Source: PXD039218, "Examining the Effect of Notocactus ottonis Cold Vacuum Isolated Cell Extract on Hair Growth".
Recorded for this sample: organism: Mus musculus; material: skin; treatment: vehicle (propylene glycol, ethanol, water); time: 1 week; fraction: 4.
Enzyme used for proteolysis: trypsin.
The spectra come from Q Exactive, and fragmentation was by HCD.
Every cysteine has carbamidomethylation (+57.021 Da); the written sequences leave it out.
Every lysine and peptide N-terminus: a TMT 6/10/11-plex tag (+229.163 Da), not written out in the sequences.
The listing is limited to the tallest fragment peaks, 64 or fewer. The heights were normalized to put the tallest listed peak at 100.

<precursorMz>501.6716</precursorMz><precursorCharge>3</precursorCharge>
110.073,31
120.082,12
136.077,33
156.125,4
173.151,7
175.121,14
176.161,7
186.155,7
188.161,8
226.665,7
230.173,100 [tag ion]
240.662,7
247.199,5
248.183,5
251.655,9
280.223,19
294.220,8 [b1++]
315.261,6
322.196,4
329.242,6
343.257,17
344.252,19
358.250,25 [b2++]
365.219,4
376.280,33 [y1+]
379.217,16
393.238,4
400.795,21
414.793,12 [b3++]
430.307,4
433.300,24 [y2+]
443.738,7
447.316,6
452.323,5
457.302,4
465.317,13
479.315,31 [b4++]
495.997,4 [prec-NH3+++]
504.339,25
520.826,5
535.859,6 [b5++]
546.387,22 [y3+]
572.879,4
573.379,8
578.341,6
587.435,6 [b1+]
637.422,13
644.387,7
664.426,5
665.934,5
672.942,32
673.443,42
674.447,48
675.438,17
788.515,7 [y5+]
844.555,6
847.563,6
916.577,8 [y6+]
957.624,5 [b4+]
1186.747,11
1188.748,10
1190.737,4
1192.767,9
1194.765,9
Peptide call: KQLELGK (99%)
Precursor error: +8.6 ppm; Cleavages seen: 6 of 6; From protein: Alpha-1-acid glycoprotein 1 (Orm1, Q60590); Residues: 190-196; Neutral mass: 1501.993 Da